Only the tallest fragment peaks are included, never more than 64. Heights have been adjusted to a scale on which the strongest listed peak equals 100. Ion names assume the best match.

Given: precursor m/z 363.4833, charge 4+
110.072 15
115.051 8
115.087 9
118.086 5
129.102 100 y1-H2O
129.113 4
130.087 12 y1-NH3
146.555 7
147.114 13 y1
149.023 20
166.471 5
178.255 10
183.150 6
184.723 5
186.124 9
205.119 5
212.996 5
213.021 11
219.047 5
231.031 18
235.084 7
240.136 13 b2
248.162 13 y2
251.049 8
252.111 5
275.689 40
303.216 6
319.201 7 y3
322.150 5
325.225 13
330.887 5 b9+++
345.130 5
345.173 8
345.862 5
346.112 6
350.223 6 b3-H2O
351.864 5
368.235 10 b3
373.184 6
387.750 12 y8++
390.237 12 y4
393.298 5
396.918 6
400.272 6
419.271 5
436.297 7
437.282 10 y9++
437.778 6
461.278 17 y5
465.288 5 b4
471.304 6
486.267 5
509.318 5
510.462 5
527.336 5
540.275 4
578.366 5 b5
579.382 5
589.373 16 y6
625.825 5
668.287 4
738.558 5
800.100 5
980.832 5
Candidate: [Gln->pyro-Glu]-QKKPLVGKKAAATK (prob. 0.99)
Calculated mass: 1449.9031 Da | Precursor mass error: +0.7 ppm | Cleavages seen: 11 of 13 | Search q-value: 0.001 | Protein match: Large ribosomal subunit protein uL4 (RPL4, P36578) | Residues: 392-405 | Species: Homo sapiens | Order not shown by the fragments: Q1-K2, G7-K8

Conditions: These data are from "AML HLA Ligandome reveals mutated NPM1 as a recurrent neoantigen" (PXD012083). The analysed material came from Homo sapiens. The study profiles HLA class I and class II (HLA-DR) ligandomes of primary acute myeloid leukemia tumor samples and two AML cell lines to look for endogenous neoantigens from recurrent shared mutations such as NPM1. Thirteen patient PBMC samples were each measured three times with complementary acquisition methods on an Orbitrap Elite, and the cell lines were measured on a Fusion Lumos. Sample details: clinical group: acute myeloid leukemia; extract: HLA-bound peptides (immunoprecipitation). These peptides were analyzed without prior protease digestion. Frag. method: HCD.